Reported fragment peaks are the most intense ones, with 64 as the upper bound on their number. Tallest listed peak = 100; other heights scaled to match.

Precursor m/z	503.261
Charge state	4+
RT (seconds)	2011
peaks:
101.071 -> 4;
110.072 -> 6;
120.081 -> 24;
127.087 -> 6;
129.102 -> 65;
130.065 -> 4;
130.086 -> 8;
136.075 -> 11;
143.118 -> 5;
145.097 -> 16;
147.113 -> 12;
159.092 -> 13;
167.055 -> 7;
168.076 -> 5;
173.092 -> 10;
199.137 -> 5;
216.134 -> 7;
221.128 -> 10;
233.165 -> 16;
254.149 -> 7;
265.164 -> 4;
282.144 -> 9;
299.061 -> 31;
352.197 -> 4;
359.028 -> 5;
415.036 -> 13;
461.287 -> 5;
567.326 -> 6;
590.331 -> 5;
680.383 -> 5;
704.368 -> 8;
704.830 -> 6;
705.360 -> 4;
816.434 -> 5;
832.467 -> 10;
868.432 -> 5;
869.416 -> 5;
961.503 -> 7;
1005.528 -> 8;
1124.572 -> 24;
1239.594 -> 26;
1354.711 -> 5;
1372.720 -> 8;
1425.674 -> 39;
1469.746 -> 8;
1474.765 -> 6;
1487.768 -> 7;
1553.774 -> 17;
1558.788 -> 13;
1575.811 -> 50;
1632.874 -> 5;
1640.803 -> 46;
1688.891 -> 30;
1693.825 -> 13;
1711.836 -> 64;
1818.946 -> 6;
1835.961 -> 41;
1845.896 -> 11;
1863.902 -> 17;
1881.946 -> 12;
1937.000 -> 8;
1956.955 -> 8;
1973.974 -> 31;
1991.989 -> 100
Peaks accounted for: 147.113 y1; 461.287 y3; 590.331 y4; 704.368 y5; 832.467 y6; 961.503 y7; 1124.572 y8; 1239.594 y9; 1425.674 y10; 1553.774 y11; 1640.803 y12; 1711.836 y13; 1881.946 y15; 1863.902 b15; 129.102 y1-H2O; 130.086 y1-NH3; 704.830 y10-NH3++; 1693.825 y13-H2O; 168.076 b2-H2O; 282.144 b3-NH3; 352.197 b4-H2O; 567.326 b6-H2O; 868.432 b8-H2O; 869.416 b8-NH3; 1845.896 b15-H2O; 101.071 a1; 136.075 Imm-Y; 159.092 Imm-W
Plausible peptides:
  QGLASKWDYEKNEWKK 90%
Mods: none; Intensity explained: 47%; Cleavages seen: 13 of 15; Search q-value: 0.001; Protein's organism: Homo sapiens; Order taken from the database: G2-L3, W14-K15

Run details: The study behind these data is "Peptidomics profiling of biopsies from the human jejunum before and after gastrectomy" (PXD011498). The sample analysed here came from Homo sapiens. Sample details: material: jejunum biopsy tissue; extract: peptides, guanidine HCl homogenate, acetonitrile precipitation, HLB solid phase extraction, reduced and alkylated. The workflow contained no protease digestion step. The peptides were measured on Q Exactive.